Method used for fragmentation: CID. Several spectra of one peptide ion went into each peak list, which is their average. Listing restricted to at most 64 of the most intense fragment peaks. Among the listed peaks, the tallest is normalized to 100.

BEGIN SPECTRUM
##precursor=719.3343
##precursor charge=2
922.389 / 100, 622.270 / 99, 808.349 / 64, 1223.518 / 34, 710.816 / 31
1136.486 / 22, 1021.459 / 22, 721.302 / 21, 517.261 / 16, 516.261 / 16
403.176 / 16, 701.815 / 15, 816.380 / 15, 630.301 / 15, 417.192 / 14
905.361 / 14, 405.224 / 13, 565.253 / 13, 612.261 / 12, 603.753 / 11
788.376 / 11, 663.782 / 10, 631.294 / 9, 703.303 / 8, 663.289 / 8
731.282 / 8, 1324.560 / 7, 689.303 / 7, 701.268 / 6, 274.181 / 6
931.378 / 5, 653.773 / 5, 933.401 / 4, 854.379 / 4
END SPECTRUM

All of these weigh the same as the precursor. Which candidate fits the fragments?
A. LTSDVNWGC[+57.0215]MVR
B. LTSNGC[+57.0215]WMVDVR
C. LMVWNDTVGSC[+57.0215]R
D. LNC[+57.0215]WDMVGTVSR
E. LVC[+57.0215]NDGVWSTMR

A, that is, LTSDVNWGC[+57.0215]MVR. Ion matches (b and y): 15 for A, 5 for B, 1 for C, 1 for D and 1 for E.

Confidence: secure
Interpreted peaks: y(2)+ = 274.18, internal TSDV = 403.18, y(3)+ = 405.22, b(4)+ = 417.19, b(5)+ = 516.26, y(4)+ = 565.25, y(10)-NH3++ = 603.75, y(10)++ = 612.26, y(5)+ = 622.27, b(6)+ = 630.30, b(6)+ iso1 = 631.29, y(11)-H2O++ = 653.77, parent-NH3++ = 710.82, a(7)+ = 788.38, y(6)+ = 808.35, b(7)+ = 816.38, y(7)-NH3+ = 905.36, y(7)+ = 922.39, y(8)+ = 1021.46, y(9)+ = 1136.49, y(10)+ = 1223.52, y(11)+ = 1324.56